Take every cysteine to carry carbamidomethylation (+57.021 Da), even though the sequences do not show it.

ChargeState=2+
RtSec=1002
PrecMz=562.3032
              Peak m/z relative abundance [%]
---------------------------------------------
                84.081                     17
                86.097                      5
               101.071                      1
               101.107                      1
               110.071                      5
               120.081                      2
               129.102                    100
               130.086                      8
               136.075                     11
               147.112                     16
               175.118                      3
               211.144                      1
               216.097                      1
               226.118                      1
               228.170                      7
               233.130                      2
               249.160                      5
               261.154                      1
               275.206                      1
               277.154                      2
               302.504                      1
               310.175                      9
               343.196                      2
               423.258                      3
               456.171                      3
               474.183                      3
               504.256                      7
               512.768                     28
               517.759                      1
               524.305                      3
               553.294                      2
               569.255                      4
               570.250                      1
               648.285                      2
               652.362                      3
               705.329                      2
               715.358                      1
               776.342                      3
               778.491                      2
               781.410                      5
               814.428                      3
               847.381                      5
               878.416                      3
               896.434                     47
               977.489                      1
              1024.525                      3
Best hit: VKDEQTLYK - very high
Modifications: none
Calculated mass: 1122.5921 Da
Precursor error: -0.2 ppm
Explained intensity: 87%
Bonds covered: 8 of 8
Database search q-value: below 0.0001
Protein match: Trifunctional enzyme subunit alpha, mitochondrial (A0A7M7GF85)
Residues: 111-119
Observed mass: 1122.592 Da
Matched peaks:
| m/z | ion |
|---|---|
| 147.11 | y1 +K |
| 310.18 | y2 +Y |
| 423.26 | y3 +L |
| 524.31 | y4 +T |
| 652.36 | y5 +Q |
| 781.41 | y6 +E |
| 896.43 | y7 +D |
| 1024.53 | y8 +K |
| 512.77 | y8++ |
| 228.17 | b2 +VK |
| 343.20 | b3 +D |
| 814.43 | b7 |
| 977.49 | b8 +Y |
| 129.10 | y1-H2O |
| 130.09 | y1-NH3 |
| 878.42 | y7-H2O |
| 504.26 | y8-NH3++ |
| 211.14 | b2-NH3 |
| 553.29 | prec-H2O++ |
| 249.16 | int(LY-CO) |
| 277.15 | int(LY) |
| 474.18 | int(DEQT) |
| 84.08 | imm. K-NH3 |
| 86.10 | imm. L/I |
| 101.07 | imm. Q |
| 101.11 | imm. K |
| 136.08 | imm. Y |

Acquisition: The sample material stems from Nasonia vitripennis. Peptides were generated by digestion with trypsin. MS instrument: Q Exactive HF.